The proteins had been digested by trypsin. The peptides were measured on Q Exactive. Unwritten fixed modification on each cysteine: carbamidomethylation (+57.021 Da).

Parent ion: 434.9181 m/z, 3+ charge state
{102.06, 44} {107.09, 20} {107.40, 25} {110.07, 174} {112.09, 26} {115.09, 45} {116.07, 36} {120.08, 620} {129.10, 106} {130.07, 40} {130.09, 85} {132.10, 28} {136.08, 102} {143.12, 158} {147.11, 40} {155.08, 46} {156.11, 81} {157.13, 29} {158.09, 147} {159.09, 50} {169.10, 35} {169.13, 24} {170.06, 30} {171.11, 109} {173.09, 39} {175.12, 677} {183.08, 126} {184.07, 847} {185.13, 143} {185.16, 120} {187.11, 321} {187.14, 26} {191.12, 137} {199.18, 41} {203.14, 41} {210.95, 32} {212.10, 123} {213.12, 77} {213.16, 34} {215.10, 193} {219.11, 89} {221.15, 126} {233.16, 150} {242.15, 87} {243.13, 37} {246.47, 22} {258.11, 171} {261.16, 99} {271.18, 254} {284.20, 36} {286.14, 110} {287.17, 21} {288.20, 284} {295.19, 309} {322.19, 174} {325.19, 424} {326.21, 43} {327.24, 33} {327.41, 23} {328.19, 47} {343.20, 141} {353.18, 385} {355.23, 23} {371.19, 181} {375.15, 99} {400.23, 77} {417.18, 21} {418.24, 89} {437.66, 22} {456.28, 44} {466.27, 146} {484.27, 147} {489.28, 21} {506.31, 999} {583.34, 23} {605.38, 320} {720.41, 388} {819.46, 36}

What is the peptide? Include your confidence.
EAGLLVDVAFLR
Certainty: near certain, 99%

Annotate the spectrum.
102.06: a1
112.09: R-NH3 immonium
120.08: F immonium
143.12: internal GL-CO
158.09: y1-NH3
171.11: internal GL
173.09: a2
175.12: y1
183.08: b2-H2O
185.16: internal LV-CO
187.11: internal VD-CO
191.12: internal AF-CO
213.16: internal LV
215.10: internal VD
219.11: internal AF
233.16: internal FL-CO
242.15: internal AGL
258.11: b3
261.16: internal FL
271.18: y2-NH3
284.20: internal GLL
286.14: internal DVA
288.20: y2
328.19: internal LVD
343.20: a4
353.18: b4-H2O
355.23: internal AGLL
371.19: b4
418.24: y3-NH3
456.28: a5
466.27: b5-H2O
484.27: b5
489.28: y4-NH3
506.31: y4
605.38: y5
720.41: y6
819.46: y7